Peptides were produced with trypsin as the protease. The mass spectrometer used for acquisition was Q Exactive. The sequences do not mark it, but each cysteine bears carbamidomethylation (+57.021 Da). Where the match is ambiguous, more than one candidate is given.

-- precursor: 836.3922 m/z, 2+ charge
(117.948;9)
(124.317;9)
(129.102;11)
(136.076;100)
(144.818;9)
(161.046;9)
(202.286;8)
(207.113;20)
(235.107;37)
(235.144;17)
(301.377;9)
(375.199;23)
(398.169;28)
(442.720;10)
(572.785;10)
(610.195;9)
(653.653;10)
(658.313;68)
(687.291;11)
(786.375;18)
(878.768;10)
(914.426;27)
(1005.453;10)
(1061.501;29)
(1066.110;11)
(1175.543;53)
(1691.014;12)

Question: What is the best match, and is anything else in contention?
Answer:
#1 YAYVNFQQPADAER - 0.99

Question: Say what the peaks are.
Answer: [(136.08, "Imm-Y"), (207.11, "a2"), (235.11, "b2"), (375.20, "y3"), (398.17, "b3"), (658.31, "y6"), (786.38, "y7"), (914.43, "y8"), (1061.50, "y9"), (1175.54, "y10")]

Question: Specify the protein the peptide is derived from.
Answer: Polyadenylate-binding protein (A0A8C4DVU1), residues 54 to 67; it is shared, with other genes numbering 7.

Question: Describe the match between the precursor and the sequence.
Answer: Computed m/z 836.3917, giving +0.6 ppm error.

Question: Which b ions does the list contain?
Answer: b2 and b3.